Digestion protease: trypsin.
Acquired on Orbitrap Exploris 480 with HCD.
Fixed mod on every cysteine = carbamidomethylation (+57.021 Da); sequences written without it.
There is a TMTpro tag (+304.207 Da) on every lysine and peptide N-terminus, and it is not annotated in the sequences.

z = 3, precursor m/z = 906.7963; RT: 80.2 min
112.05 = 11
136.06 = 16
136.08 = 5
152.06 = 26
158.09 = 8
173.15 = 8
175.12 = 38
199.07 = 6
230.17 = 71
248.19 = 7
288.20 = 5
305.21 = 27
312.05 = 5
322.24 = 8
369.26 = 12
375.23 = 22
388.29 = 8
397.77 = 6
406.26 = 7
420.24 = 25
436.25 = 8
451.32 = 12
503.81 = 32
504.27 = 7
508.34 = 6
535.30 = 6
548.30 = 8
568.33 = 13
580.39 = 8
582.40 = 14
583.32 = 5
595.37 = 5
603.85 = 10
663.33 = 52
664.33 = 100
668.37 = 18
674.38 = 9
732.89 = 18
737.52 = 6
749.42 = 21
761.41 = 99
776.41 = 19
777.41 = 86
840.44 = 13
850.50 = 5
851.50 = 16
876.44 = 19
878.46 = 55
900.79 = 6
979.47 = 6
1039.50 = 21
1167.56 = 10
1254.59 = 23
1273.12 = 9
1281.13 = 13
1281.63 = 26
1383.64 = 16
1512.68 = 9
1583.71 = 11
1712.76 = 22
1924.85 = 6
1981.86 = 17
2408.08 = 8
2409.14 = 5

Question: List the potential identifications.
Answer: KGPDEAEESQYDSGIESLR (high)

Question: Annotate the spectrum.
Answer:
761.41: y7
175.12: y1
503.81: b4^2
305.21: tag ion
1254.59: y11
1712.76: y15
375.23: y3
1039.50: y9
776.41: b9^2
876.44: y8
732.89: b8^2
668.37: b7^2
1981.86: y18
1383.64: y12
840.44: b10^2
568.33: b5^2
369.26: b1^2
1583.71: y14
603.85: b6^2
1167.56: y10
1512.68: y13
674.38: y6
158.09: y1-NH3
504.27: y4
1924.85: y17
397.77: b2^2
737.52: b1
900.79: prec-H2O^3
136.08: Imm-Y
288.20: y2

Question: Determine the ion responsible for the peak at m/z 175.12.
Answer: Ion: y1. m/z: 175.12. Corresponds to the last residue (R), charge 1+.

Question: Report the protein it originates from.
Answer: NF-kappa-B inhibitor epsilon (NFKBIE, O00221), residues 145 to 163.

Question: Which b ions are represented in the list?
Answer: b1, b2, b4, b5, b6, b7, b8, b9 and b10.